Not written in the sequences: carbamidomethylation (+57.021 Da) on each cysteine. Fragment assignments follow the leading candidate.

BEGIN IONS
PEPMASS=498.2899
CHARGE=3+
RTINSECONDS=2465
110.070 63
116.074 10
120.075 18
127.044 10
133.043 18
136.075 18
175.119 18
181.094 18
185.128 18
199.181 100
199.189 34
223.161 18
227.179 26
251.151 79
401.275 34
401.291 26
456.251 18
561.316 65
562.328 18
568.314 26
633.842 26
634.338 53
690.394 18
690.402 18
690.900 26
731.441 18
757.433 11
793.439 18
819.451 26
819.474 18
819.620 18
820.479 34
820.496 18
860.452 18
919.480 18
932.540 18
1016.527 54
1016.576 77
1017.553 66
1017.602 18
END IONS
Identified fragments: 199.181 a2, 251.151 internal LH, 1016.576 y9, 561.316 y4, 110.070 imm(H), 227.179 b2, 401.291 y3, 568.314 y10-H2O++, 633.842 y11++, 690.900 y12++ iso1, 133.043 imm(C(cam)), 175.119 y1, 456.251 internal PSTGL, 562.328 y4 iso1, 690.394 y12++, 731.441 y6, 819.474 b8, 919.480 y8, 932.540 b9
Sequences that fit:
1) IILHPSTGLCILR: 0.90
Elemental formula: C67H117N19O17S
Monoisotopic mass: 1491.8596 Da
Mass error: -7.8 ppm
Intensity explained: 56%
Observed mass: 1491.848 Da

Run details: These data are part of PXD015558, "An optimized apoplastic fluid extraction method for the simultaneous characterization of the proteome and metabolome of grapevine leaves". The sample is from Vitis vinifera. Recorded for this sample: material: leaf apoplastic fluid; extract: apoplastic proteins, methanol/ammonium acetate precipitated, in-gel trypsin digest. Enzyme used for proteolysis: trypsin. Spectrometer: TripleTOF 6600.